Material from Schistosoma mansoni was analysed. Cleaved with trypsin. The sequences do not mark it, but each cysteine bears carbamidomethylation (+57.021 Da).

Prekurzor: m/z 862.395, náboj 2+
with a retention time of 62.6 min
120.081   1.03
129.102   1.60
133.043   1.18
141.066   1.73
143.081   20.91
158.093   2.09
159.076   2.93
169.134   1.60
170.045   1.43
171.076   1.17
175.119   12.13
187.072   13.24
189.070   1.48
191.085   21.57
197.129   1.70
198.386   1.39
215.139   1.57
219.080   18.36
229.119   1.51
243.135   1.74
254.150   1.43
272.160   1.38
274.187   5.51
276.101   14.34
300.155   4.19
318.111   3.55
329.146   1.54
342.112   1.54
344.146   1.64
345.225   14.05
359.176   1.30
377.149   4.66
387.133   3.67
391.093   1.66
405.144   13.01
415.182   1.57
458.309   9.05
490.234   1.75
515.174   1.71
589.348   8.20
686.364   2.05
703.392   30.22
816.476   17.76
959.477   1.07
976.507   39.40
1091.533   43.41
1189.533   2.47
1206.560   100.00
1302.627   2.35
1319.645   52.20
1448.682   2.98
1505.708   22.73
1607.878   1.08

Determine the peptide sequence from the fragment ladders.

With a charge of 2+, the precursor at m/z 862.395 amounts to 1722.775 Da as a neutral molecule.

Series: y; read from: C-terminus; start: water plus a proton (19.018):
y1 175.119: +156.101 = R
y2 274.187: +99.068 = V
y3 345.225: +71.038 = A
y4 458.309: +113.084 = L/I
y5 589.348: +131.039 = M
y6 703.392: +114.044 = N
y7 816.476: +113.084 = L/I
y8 976.507: +160.031 = C(+57.02)
y9 1091.533: +115.026 = D
y10 1206.560: +115.027 = D
y11 1319.645: +113.085 = L/I
y12 1448.682: +129.037 = E
y13 1505.708: +57.026 = G
Subtracting the last y ion from MH+: 218.07 = a gap that may be A + M(+15.99), or M + S (this step gives no order)

b ions: N-terminus first, starting mass one proton (1.007):
b2 219.080: +218.073 = a gap that may be A + M(+15.99), or M + S (this step gives no order)
b3 276.101: +57.021 = G
b4 405.144: +129.043 = E

Combined: (218.073 Da)GELDDCLNMLAVR. These steps give only the mass of each gap. Each L may be isoleucine.

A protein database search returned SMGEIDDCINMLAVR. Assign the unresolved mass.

SM weighs 218.073, for the gap of 218.073.
Whole peptide: calculated 1722.774 Da, measured 1722.775.

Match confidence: very strong
Explained peaks: 133.043 [immonium C(cam)]; 158.093 [y1-NH3]; 159.076 [internal GE-CO]; 175.119 [y1]; 187.072 [internal GE]; 189.070 [internal MG]; 191.085 [a2]; 215.139 [internal EI-CO]; 219.080 [b2]; 229.119 [internal ID]; 243.135 [internal EI]; 274.187 [y2]; 276.101 [b3]; 300.155 [internal GEI]; 318.111 [internal MGE]; 344.146 [internal IDD]; 345.225 [y3]; 359.176 [internal INM]; 377.149 [a4]; 387.133 [b4-H2O]; 391.093 [internal DDC]; 405.144 [b4]; 415.182 [internal GEID]; 458.309 [y4]; 589.348 [y5]; 686.364 [y6-NH3]; 703.392 [y6]; 816.476 [y7]; 959.477 [y8-NH3]; 976.507 [y8]; 1091.533 [y9]; 1189.533 [y10-NH3]; 1206.560 [y10]; 1302.627 [y11-NH3]; 1319.645 [y11]; 1448.682 [y12]; 1505.708 [y13]